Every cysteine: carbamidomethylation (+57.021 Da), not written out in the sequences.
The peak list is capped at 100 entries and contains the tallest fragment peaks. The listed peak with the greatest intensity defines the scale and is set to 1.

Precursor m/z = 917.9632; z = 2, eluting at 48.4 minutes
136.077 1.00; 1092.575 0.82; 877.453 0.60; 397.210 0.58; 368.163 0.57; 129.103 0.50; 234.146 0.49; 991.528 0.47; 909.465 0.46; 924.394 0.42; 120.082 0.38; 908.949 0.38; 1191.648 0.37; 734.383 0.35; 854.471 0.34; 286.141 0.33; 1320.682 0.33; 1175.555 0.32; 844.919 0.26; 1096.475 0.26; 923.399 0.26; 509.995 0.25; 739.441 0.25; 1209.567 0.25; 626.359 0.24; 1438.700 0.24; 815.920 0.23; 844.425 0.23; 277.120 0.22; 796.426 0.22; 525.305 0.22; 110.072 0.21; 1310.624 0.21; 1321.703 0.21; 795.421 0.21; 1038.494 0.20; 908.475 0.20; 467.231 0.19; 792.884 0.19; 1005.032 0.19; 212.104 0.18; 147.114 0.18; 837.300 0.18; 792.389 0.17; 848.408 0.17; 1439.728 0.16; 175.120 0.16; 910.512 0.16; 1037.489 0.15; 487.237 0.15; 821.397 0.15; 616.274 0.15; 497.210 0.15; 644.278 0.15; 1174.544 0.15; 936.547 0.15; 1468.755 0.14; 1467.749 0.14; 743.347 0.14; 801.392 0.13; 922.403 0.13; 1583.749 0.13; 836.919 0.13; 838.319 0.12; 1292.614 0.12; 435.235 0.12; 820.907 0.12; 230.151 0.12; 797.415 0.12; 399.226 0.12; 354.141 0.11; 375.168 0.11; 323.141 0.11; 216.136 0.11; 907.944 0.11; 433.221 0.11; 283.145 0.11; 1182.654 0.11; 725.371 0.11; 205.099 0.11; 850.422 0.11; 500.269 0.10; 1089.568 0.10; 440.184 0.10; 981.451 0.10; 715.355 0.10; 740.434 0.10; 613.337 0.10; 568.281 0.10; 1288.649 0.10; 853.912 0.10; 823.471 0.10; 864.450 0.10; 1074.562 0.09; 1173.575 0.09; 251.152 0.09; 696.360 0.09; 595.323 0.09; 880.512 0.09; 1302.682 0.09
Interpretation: FGYFEVTHDITKYSK
Match confidence: 0.99
PTMs: none
Chemical formula: C87H123N19O25
Theoretical neutral mass: 1833.8938 Da
Precursor error: +9.9 ppm
Explained intensity: 57%
Protein match: Catalase (CAT, P04040)
Protein positions: 82-96
Labelled peaks: imm Y = 136.08; y9 = 1092.58; y3 = 397.21; b3 = 368.16; y1-H2O = 129.10; y2 = 234.15; y8 = 991.53; imm F = 120.08; p-H2O++ = 908.95; y10 = 1191.65; y12++ = 734.38; y7 = 854.47; y11 = 1320.68; b9 = 1096.48; y6 = 739.44; b10 = 1209.57; y5 = 626.36; b12 = 1438.70; y13++ = 815.92; y14++ = 844.43; int(FE) = 277.12; y4 = 525.31; imm H = 110.07; b11 = 1310.62; int(EVTH) = 467.23; b13-NH3++ = 792.88; y1 = 147.11; b13-H2O++ = 792.39; int(GYFE) = 497.21; b5 = 644.28; y12 13C = 1468.76; y12 = 1467.75; b6 = 743.35; b13++ = 801.39; b13-H2O = 1583.75; b11-H2O = 1292.61; int(TK) = 230.15; int(THD) = 354.14; y2-H2O = 216.14; y12-H2O++ = 725.37; b2 = 205.10; int(YFE) = 440.18; b8 = 981.45; a6 = 715.36; y9-H2O = 1074.56; y11-H2O = 1302.68

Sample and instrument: The sample was prepared from Homo sapiens. Note that fragmentation was by HCD.